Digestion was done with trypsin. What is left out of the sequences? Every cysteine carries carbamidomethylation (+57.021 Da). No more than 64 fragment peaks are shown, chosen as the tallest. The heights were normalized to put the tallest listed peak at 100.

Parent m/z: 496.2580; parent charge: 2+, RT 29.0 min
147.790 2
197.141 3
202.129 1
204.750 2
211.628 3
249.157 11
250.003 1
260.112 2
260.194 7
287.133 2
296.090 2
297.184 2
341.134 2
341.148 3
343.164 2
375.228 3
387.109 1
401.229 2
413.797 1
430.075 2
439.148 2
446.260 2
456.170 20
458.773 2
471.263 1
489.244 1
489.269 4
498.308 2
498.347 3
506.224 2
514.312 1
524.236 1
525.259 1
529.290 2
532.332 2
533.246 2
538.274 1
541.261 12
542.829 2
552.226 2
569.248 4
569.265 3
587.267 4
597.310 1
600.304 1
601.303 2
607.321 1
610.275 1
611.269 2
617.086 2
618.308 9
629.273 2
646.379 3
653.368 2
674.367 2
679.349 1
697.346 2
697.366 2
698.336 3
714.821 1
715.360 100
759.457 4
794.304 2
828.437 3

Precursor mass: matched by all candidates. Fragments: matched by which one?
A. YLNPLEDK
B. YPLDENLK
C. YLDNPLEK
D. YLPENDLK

YLPENDLK, candidate D. The b and y ions that match come to 2 for A, 3 for B, 3 for C and 6 for D.

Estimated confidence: secure
Peak assignments: 715.36 (y6), 456.17 (internal PEND), 249.16 (a2), 618.31 (y5), 260.19 (y2), 489.27 (y4), 375.23 (y3), 828.44 (y7), 698.34 (y6-NH3), 697.35 (y6-H2O), 471.26 (y4-H2O), 600.30 (y5-H2O)